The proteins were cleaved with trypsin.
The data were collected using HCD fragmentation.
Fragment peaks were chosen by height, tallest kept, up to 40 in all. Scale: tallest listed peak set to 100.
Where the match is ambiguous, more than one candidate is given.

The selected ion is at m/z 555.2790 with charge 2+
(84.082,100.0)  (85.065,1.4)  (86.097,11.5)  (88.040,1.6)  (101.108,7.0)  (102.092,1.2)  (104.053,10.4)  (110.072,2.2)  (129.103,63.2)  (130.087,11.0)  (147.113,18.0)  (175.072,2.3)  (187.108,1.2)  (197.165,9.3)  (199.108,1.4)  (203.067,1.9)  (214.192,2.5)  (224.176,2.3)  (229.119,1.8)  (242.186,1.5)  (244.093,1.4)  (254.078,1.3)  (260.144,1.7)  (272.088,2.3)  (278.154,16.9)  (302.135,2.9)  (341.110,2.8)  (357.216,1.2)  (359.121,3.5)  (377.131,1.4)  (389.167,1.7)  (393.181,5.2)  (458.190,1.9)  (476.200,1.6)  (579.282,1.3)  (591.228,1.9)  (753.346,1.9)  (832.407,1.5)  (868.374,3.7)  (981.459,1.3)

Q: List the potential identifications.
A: KLDSM[+15.9949]VSEGK
Probability: 99%
Runners-up: n/a

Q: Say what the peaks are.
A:
mz,ion
84.08,imm K-NH3
86.10,imm L/I
88.04,imm D
101.11,a1
104.05,imm M
129.10,y1-H2O
130.09,y1-NH3
147.11,y1
187.11,y2-NH3
214.19,a2
224.18,b2-H2O
242.19,b2
260.14,y5++
357.22,b3
753.35,y7
868.37,y8
981.46,y9

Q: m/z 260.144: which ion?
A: At m/z 260.144 the ion is y5++, which denotes the last 5 residues (VSEGK), charge 2+.

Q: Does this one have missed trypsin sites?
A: Uncut after K1; total 1.

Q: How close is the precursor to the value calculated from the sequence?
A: We calculate m/z 555.2790, so the error is 0.0 ppm.